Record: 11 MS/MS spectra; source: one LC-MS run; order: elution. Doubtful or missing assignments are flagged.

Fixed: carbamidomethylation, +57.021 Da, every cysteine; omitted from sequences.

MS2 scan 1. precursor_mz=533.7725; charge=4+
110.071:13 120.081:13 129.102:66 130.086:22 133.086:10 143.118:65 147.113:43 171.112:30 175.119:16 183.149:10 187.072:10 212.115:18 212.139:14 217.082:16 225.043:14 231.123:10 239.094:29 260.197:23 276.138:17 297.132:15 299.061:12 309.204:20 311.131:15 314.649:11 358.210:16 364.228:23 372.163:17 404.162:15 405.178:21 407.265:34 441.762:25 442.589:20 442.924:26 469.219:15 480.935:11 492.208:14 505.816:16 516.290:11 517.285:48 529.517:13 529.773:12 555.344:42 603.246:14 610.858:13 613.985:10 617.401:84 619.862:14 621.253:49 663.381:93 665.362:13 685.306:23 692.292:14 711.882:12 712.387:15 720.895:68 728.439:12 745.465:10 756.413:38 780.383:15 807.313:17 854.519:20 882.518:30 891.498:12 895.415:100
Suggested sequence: M(ox)KESEADSEVKHQPIFIK (prob. 99%)
Calculated mass: 2131.0620 Da
Peak assignments: 663.381 is y11^2+, 617.401 is y5, 720.895 is y12^2+, 129.102 is y1-18, 621.253 is b5, 147.113 is y1, 555.344 is y9^2+, 756.413 is y13^2+, 407.265 is y3, 882.518 is y7, 442.924 is y11^3+ M+1, 441.762 is y7^2+, 260.197 is y2, 685.306 is b12-18^2+, 130.086 is y1-17, 405.178 is b3, 309.204 is y5^2+, 442.589 is y11^3+, 807.313 is b7, 276.138 is b2, 358.210 is internal PIF, 505.816 is y8^2+, 217.082 is internal ES, 311.131 is b5^2+, 712.387 is y12-17^2+, 404.162 is b7^2+, 692.292 is b6, 619.862 is y10^2+, 603.246 is b5-18, 492.208 is b4, 212.139 is b2-64, 120.081 is immonium F, 610.858 is y10-18^2+, 529.517 is precursor-17^4+, 110.071 is immonium H, 711.882 is y12-18^2+, 728.439 is y6-17, 480.935 is y12^3+, 745.465 is y6, 187.072 is internal AD

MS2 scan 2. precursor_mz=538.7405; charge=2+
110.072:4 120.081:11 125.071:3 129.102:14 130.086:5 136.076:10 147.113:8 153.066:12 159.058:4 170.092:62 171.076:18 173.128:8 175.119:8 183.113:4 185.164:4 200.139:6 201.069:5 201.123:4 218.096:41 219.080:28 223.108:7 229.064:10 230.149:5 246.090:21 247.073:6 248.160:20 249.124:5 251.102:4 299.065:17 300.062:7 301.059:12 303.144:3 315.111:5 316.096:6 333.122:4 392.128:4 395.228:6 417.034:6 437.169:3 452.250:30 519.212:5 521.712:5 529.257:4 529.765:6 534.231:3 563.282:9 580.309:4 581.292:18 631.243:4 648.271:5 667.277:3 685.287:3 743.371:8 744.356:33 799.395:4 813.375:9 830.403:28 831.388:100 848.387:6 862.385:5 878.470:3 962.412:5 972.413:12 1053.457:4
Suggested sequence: NMSYQ(deam)GFTK (prob. 99%)
Calculated mass: 1075.4644 Da
Peak assignments: 831.388 is y7, 218.096 is a2, 744.356 is y6, 452.250 is y4, 219.080 is internal MS, 246.090 is b2, 248.160 is y2, 581.292 is y5, 129.102 is y1-18, 120.081 is immonium F, 229.064 is b2-17, 136.076 is immonium Y, 813.375 is y7-18, 563.282 is y5-18, 147.113 is y1, 223.108 is internal SY-28, 395.228 is y3, 316.096 is b3-17, 130.086 is y1-17, 201.069 is internal MS-18, 230.149 is y2-18, 249.124 is internal FT, 315.111 is b3-18, 251.102 is internal SY, 333.122 is b3, 437.169 is internal SYQ(deam)G

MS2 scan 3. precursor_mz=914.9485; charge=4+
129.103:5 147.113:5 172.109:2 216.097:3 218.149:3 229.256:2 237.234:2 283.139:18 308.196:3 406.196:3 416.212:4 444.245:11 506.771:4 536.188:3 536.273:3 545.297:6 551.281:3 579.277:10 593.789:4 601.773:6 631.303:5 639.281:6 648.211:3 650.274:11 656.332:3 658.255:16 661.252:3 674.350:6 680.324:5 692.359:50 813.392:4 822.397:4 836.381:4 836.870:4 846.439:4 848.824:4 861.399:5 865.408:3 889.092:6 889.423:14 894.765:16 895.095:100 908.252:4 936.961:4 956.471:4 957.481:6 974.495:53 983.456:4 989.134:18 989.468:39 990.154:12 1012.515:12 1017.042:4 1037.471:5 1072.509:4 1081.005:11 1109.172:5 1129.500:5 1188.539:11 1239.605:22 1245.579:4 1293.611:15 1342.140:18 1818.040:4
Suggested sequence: TGKEYIPGQPPLSQSSDSSPTRN(deam)SEPAGLETPEAK (prob. 90%)
Calculated mass: 3655.7489 Da
Peak assignments: 895.095 is y26^3+, 974.495 is b9, 692.359 is b6, 989.468 is y29^3+ M+1, 283.139 is internal PGQ, 989.134 is y29^3+, 1342.140 is y26^2+, 1293.611 is y25^2+, 1012.515 is y10, 1188.539 is y23^2+, 1081.005 is y21^2+, 444.245 is y4, 579.277 is b5, 674.350 is b6-18, 957.481 is b9-17, 545.297 is y5, 147.113 is y1, 129.103 is y1-18, 1037.471 is y20^2+, 936.961 is b18^2+, 956.471 is b9-18, 416.212 is b4, 846.439 is b8, 506.771 is y10^2+, 551.281 is a5, 308.196 is internal PPL, 656.332 is y6-18, 218.149 is y2, 216.097 is internal SQ, 536.273 is b10^2+, 406.196 is internal EYI

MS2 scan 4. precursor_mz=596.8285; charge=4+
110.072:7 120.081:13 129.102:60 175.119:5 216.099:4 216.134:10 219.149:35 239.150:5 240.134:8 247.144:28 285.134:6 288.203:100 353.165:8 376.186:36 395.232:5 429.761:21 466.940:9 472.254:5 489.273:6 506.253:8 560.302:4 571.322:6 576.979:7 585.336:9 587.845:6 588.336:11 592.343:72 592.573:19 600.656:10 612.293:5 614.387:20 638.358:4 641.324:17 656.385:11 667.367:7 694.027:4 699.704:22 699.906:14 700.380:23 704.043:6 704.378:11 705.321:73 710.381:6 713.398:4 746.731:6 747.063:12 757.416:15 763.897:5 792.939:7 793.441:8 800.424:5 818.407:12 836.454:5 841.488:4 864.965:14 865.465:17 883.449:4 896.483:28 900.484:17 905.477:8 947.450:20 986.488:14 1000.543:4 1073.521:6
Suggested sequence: KQQSIAGSADSKPIDVSRLDLR (prob. 99%)
Calculated mass: 2383.2819 Da
Peak assignments: 288.203 is y2, 592.343 is y10^2+, 699.704 is b20^3+, 429.761 is y7^2+, 592.573 is precursor-17^4+, 900.484 is y17^2+, 641.324 is b13-17^2+, 865.465 is y16^2+ M+1, 757.416 is y13^2+, 699.906 is y12^2+, 864.965 is y16^2+, 986.488 is b10, 120.081 is b2-18^2+, 216.134 is internal SK, 600.656 is y17^3+, 585.336 is b5, 466.940 is y12^3+, 793.441 is y14^2+ M+1, 240.134 is b2-17, 576.979 is y16^3+, 792.939 is y14^2+, 667.367 is y19^3+, 1073.521 is b11, 800.424 is b8, 836.454 is y15^2+, 763.897 is b15^2+, 239.150 is b2-18, 175.119 is y1, 472.254 is b4, 395.232 is y10^3+, 216.099 is internal QS, 713.398 is b7, 638.358 is y18^3+, 1000.543 is y19^2+, 841.488 is y7-17

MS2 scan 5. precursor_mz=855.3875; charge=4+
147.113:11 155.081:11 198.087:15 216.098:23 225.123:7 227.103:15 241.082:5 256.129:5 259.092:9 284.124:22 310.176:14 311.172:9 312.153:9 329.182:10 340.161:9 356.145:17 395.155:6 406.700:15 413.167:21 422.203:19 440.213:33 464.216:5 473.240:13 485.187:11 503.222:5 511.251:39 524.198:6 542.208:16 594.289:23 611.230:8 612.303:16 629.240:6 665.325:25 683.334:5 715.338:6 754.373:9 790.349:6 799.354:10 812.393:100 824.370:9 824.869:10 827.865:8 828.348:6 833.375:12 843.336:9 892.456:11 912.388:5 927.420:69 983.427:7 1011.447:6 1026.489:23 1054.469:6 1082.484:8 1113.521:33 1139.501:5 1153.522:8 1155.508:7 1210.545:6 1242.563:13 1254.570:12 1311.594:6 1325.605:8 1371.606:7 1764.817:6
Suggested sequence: (pyro)-QLSQATAAATNHTTDNGVGPEEESVDPNQYYK (prob. 99%)
Calculated mass: 3417.5233 Da
Peak assignments: 812.393 is y6, 927.420 is y7, 511.251 is b5, 440.213 is b4, 1113.521 is y9, 665.325 is b7-18, 1026.489 is y8, 594.289 is b6-18, 216.098 is internal SQ, 284.124 is internal GPE, 413.167 is internal GPEE, 422.203 is b4-18, 356.145 is internal PEE, 612.303 is b6, 227.103 is internal PE, 198.087 is internal SQ-18, 406.700 is y6^2+, 310.176 is y2, 473.240 is y3, 1242.563 is y10, 833.375 is b17^2+, 147.113 is y1, 485.187 is internal PEEE, 155.081 is internal GP, 824.869 is b17-17^2+, 329.182 is internal LSQ, 799.354 is y13^2+, 754.373 is b8, 312.153 is b3, 311.172 is internal GVGP, 259.092 is internal EE, 824.370 is b17-18^2+, 340.161 is internal HTT, 1153.522 is b23^2+, 827.865 is y14^2+, 1371.606 is y11, 225.123 is b2, 1764.817 is b18, 715.338 is y5, 1011.447 is y18-18^2+, 790.349 is y13-18^2+, 241.082 is internal EE-18, 683.334 is b7, 503.222 is internal PNQY, 464.216 is y7^2+

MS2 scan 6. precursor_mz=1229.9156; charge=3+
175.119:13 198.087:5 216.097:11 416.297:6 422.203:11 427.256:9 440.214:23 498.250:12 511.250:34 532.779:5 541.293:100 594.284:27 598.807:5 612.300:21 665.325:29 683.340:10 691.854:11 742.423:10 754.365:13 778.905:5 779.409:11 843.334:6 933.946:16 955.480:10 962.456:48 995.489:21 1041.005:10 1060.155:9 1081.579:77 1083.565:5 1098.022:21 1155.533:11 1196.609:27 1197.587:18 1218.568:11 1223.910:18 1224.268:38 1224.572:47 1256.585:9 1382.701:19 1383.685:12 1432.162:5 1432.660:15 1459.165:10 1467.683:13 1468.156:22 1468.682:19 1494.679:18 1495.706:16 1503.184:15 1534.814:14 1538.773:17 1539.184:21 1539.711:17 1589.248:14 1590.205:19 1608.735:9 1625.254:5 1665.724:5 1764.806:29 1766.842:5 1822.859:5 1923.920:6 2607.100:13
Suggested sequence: (pyro)-QLSQATAAATNHTTDNGVGPEEESVDPNQYYKIR (prob. 99%)
Calculated mass: 3686.7085 Da
Peak assignments: 541.293 is y8^2+, 1081.579 is y8, 962.456 is y16^2+, 511.250 is b5, 665.325 is b7-18, 1764.806 is b18, 1196.609 is y9, 594.284 is b6-18, 440.214 is b4, 612.300 is b6, 1382.701 is y11, 1223.910 is precursor-18^3+, 1494.679 is b15, 933.946 is y15^2+, 1503.184 is y27^2+, 1432.660 is y25^2+ M+1, 1589.248 is y29^2+, 754.365 is b8, 175.119 is y1, 2607.100 is b26, 1467.683 is y26^2+, 422.203 is b4-18, 216.097 is internal SQ, 691.854 is y11^2+, 683.340 is b7, 742.423 is y5, 1459.165 is y26-17^2+, 1608.735 is b16, 1923.920 is y16, 416.297 is y3, 1432.162 is y25^2+, 598.807 is y9^2+, 198.087 is internal SQ-18, 532.779 is y8-17^2+, 1665.724 is b17

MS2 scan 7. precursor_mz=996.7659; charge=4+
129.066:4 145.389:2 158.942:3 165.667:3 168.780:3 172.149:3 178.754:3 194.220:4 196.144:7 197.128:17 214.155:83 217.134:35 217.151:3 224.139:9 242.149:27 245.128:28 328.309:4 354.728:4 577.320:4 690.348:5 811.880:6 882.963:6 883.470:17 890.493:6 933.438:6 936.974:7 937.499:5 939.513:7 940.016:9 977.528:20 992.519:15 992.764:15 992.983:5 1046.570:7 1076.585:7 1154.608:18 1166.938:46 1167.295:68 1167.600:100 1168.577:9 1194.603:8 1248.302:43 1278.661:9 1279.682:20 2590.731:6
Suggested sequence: QIPFPSGTPLHANSMVSENVIQSTAVTTVSSGTKEQIK (prob. 60%)
Peak assignments: 214.155 is a2, 1166.938 is y34^3+, 1248.302 is y36^3+, 242.149 is b2, 977.528 is y9, 992.519 is precursor-17^4+, 992.764 is precursor-17^4+ M+1, 224.139 is b2-18, 940.016 is y18^2+ M+1, 1076.585 is y10, 939.513 is y18^2+, 882.963 is y17^2+, 890.493 is y8

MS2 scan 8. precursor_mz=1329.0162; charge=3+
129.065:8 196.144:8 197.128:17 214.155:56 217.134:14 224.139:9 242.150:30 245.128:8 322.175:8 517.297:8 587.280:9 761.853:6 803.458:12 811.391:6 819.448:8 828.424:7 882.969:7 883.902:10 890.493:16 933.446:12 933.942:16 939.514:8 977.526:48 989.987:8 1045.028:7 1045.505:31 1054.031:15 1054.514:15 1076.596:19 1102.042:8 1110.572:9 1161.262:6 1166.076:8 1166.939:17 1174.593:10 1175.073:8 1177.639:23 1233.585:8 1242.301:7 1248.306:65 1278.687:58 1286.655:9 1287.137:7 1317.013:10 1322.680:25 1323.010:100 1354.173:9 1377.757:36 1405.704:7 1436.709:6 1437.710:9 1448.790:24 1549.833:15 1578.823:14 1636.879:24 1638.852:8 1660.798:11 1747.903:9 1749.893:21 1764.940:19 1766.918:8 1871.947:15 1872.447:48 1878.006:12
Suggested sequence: QIPFPSGTPLHANSMVSENVIQSTAVTTVSSGTKEQIK selected as M+1 (prob. 80%); alternatively QIPFPSGTPLHAN(deam)SMVSENVIQSTAVTTVSSGTKEQIK (prob. 5%)
Either deamidation, or the instrument picked a heavier isotope.
Peak assignments (first sequence): 1323.010 is precursor-17^3+, 1248.306 is y36^3+, 1278.687 is y12, 214.155 is a2, 977.526 is y9, 1872.447 is y36^2+ M+1, 1377.757 is y13, 1045.505 is b20-17^2+, 242.150 is b2, 1322.680 is precursor-18^3+, 1448.790 is y14, 1636.879 is y16, 1177.639 is y11, 1749.893 is y34^2+, 1076.596 is y10, 1764.940 is y17, 890.493 is y8, 1871.947 is y36^2+, 1054.031 is b20^2+, 1549.833 is y15, 217.134 is internal PF-28, 1578.823 is y30^2+, 803.458 is y7, 1878.006 is y18, 1660.798 is b16-17, 1174.593 is b22^2+, 224.139 is b2-18, 1747.903 is y17-17, 1110.572 is b21^2+, 587.280 is internal PFPSGT, 1166.076 is b22-17^2+, 245.128 is internal PF, 322.175 is b3-17, 517.297 is y4, 1102.042 is b21-17^2+, 939.514 is y18^2+, 882.969 is y17^2+, 828.424 is b8, 811.391 is b8-17

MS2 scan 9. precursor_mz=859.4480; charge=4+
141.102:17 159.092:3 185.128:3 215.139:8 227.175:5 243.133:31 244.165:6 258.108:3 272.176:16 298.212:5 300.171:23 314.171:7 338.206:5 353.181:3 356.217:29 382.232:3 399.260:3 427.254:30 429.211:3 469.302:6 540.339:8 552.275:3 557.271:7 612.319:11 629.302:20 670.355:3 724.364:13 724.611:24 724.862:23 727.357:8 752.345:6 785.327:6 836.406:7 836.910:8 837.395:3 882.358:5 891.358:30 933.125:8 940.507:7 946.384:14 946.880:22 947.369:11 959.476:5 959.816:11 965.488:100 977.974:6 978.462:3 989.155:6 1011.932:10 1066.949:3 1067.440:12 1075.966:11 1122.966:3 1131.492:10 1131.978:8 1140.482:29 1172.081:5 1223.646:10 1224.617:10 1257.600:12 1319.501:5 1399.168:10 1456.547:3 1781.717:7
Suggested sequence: IEILAPPNGSVPGDRITFDAFPGEPDKELNPK selected as M+1 (prob. 90%)
Calculated mass: 3432.7565 Da
Peak assignments: 965.488 is y27^3+, 243.133 is b2, 427.254 is internal EILA, 356.217 is b3, 612.319 is y11^2+, 1223.646 is y11, 1399.168 is y26^2+, 540.339 is b5, 215.139 is a2, 933.125 is y26^3+, 940.507 is y8, 314.171 is y8^3+, 469.302 is b4, 989.155 is y28^3+, 244.165 is y2, 1172.081 is y21^2+, 338.206 is b3-18, 298.212 is internal ILA, 959.476 is y17^2+, 552.275 is internal PPNGSV

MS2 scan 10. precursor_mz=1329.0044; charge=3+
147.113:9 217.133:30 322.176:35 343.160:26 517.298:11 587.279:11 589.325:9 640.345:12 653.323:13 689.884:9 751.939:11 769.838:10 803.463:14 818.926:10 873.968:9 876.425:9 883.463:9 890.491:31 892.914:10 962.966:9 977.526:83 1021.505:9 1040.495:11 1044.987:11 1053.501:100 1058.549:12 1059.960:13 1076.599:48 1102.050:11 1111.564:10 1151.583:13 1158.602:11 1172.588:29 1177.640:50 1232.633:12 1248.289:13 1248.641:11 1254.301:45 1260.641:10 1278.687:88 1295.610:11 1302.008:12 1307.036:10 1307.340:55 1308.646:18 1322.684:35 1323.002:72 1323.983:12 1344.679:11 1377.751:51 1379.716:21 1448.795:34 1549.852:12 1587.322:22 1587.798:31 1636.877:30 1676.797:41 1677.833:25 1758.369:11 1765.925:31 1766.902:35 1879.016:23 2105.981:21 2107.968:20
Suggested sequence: QIPFPSGTPLHANSMVSENVIQ(deam)STAVTTVSSGTKEQIK (prob. 85%)
Calculated mass: 3984.0150 Da
Peak assignments: 1278.687 is y12, 977.526 is y9, 1323.002 is precursor-18^3+, 1377.751 is y13, 1177.640 is y11, 1076.599 is y10, 322.176 is b3-17, 1448.795 is y14, 1765.925 is y17, 890.491 is y8, 1636.877 is y16, 343.160 is internal ENV, 1677.833 is b16, 1879.016 is y18, 803.463 is y7, 653.323 is b6-17, 1549.852 is y15, 587.279 is internal PFPSGT, 1102.050 is b21-17^2+, 517.298 is y4, 1158.602 is b11-17, 1260.641 is y24-18^2+, 147.113 is y1, 883.463 is y17^2+, 589.325 is y11^2+

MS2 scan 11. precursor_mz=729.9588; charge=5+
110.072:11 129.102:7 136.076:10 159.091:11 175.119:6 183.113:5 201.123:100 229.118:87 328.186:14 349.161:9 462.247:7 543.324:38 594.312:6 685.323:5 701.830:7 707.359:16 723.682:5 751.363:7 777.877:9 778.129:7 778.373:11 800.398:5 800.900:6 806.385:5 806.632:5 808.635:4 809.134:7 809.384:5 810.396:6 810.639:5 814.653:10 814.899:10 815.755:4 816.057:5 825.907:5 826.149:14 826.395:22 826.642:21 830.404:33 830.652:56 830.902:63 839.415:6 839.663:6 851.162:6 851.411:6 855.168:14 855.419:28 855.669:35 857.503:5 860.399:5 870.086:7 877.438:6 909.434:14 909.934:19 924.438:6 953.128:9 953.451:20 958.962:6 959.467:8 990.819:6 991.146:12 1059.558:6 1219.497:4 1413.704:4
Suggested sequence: DLVPNHLSYYLYNHVAM(ox)WPEQSDKWPTAVR (prob. 90%)
Calculated mass: 3644.7511 Da
Peak assignments: 201.123 is a2, 229.118 is b2, 543.324 is y5, 909.934 is y15^2+ M+1, 707.359 is y12^2+, 909.434 is y15^2+, 328.186 is b3, 991.146 is y24^3+ M+1, 159.091 is immonium W, 110.072 is immonium H, 136.076 is immonium Y, 349.161 is internal PNH, 959.467 is y16^2+ M+1, 462.247 is internal PNHL, 175.119 is y1, 877.438 is y15-64^2+, 958.962 is y16^2+, 990.819 is y24^3+, 1059.558 is y9, 800.900 is y13^2+ M+1, 594.312 is y10^2+, 800.398 is y13^2+, 857.503 is y7, 1413.704 is y12

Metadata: The sample was prepared from Homo sapiens. Proteins were subjected to digestion with trypsin. The fragmentation method was HCD.